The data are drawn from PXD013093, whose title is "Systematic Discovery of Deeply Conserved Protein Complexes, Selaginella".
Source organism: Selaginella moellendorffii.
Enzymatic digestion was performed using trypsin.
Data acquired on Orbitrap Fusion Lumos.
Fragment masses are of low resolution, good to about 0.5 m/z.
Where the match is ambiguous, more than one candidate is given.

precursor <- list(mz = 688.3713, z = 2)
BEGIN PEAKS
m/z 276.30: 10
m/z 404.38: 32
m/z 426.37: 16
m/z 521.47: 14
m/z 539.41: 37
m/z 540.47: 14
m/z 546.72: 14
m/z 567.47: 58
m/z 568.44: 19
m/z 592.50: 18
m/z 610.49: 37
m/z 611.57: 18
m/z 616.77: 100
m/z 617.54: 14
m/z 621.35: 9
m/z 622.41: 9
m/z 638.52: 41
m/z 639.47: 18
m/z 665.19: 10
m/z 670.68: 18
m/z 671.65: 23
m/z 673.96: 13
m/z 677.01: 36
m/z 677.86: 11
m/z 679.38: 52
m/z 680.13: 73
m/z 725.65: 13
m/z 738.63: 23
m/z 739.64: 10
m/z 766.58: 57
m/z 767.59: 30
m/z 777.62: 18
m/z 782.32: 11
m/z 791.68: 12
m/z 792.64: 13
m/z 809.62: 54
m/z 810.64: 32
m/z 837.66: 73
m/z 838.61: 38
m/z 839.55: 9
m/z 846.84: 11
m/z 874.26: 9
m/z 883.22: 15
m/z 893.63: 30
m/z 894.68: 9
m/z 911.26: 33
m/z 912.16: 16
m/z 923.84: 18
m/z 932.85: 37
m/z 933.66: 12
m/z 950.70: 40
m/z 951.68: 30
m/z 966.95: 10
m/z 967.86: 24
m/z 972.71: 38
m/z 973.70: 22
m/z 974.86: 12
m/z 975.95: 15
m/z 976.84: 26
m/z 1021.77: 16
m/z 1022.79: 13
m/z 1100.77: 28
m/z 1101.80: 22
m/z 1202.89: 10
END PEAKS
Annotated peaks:
mz,ion
276.30,y2
404.38,y3
426.37,b5
521.47,b6-H2O
539.41,b6
540.47,b6 M+1
567.47,y4
568.44,y4 M+1
592.50,b7-H2O
610.49,b7
611.57,b7 M+1
616.77,y11^2
638.52,y5
639.47,y5 M+1
679.38,p-H2O^2
738.63,b8
739.64,b8 M+1
766.58,y6
767.59,y6 M+1
791.68,b9-H2O
792.64,b9-NH3
809.62,b9
810.64,b9 M+1
837.66,y7
838.61,y7 M+1
950.70,y8
951.68,y8 M+1
972.71,b10
973.70,b10 M+1
1021.77,y9
1022.79,y9 M+1
1100.77,b11
1101.80,b11 M+1
Interpretation: GSPLALAQAYQTR
Reliability: confident, 99%
Modified residues: none; Precursor error: +1.8 ppm; Bonds covered: 9 of 12; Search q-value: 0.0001; Order not fixed by the main ion series: G1-S2, P3-L4, T12-R13